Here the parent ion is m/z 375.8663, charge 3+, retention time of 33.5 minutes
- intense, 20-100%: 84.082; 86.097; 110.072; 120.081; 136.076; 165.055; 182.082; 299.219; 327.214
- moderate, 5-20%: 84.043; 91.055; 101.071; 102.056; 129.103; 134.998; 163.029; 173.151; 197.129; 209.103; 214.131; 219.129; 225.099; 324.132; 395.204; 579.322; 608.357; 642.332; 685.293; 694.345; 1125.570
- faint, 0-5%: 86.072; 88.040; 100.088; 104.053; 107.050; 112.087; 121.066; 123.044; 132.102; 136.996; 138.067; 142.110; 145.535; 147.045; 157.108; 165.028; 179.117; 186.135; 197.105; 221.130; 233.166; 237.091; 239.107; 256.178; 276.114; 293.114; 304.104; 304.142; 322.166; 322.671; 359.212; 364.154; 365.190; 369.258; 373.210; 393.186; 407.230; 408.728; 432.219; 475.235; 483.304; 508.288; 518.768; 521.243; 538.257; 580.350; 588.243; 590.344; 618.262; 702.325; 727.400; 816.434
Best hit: RGLPPSHAQY
Estimated confidence: confident
Modifications: none
Elemental formula: C50H76N16O14
Calculated monoisotopic mass: 1124.5727 Da
Error: +3.9 ppm
Explained intensity: 61%
Bond coverage: 7 of 9
From protein: Teneurin-2 (TENM2, Q9NT68)
Protein positions: 497-506
Order not shown by the fragments: R1-G2, P5-S6
Peak labels: {"immonium Q-NH3": 84.043, "immonium L/I": 86.097, "immonium Q": 101.071, "immonium H": 110.072, "immonium R-NH3": 112.087, "immonium Y": 136.076, "y1+": 182.082, "a2+": 186.135, "b2-NH3+": 197.105, "internal HA": 209.103, "b2+": 214.131, "internal SH": 225.099, "y2-NH3+": 293.114, "a3+": 299.219, "b3+": 327.214, "y3-NH3+": 364.154, "b7++": 373.210, "internal PSHA": 393.186, "b8++": 408.728, "y5-NH3+": 588.243, "b6-H2O+": 590.344, "b6+": 608.357, "y6-NH3+": 685.293, "y6+": 702.325, "b7-H2O+": 727.400}

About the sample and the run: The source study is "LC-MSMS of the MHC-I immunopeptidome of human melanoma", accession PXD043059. Origin (species): Homo sapiens. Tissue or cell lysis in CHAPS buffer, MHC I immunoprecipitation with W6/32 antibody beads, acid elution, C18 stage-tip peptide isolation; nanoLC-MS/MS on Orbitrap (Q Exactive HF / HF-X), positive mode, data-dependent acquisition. Sample details: extract: MHC class I immunoprecipitated peptides. Protease: none.